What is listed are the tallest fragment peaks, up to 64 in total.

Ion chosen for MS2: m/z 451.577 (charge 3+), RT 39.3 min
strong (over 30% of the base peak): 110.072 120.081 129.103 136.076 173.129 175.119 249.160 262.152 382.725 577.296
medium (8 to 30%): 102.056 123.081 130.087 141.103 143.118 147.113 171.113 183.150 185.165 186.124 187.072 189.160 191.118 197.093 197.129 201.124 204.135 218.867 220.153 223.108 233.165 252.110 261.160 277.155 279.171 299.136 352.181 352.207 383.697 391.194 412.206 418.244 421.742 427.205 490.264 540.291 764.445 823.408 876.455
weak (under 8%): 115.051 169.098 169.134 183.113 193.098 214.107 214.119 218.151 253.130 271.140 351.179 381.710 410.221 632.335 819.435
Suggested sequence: LYSLGK[GG]SVESR [99%]
Molecular formula: C58H97N17O20; Share of listed intensity explained: 30%; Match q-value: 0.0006; Protein's organism: Homo sapiens; Stretches of unproven order: L1-Y2, S3-L4
Matched peaks: {"imm E": 102.056, "imm Y": 136.076, "y1": 175.119, "a2": 249.160, "y2": 262.152, "b2": 277.155, "y3": 391.194, "y6^2": 410.221, "y4": 490.264, "y5": 577.296, "y6": 819.435, "y7": 876.455}

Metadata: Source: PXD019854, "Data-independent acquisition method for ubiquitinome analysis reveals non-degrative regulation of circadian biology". Organism: Homo sapiens. Experimental condition: strain: U2OS; material: cells; treatment: MG132 (proteasome inhibitor); dose: 10 µM; time: 4 h; medium: DMEM with 10% fetal bovine serum; extract: diGly (K-ε-GG) antibody enrichment; fraction: pool P1. Proteolysis: trypsin. The fragmentation method was HCD, and the measurements were made on Q Exactive.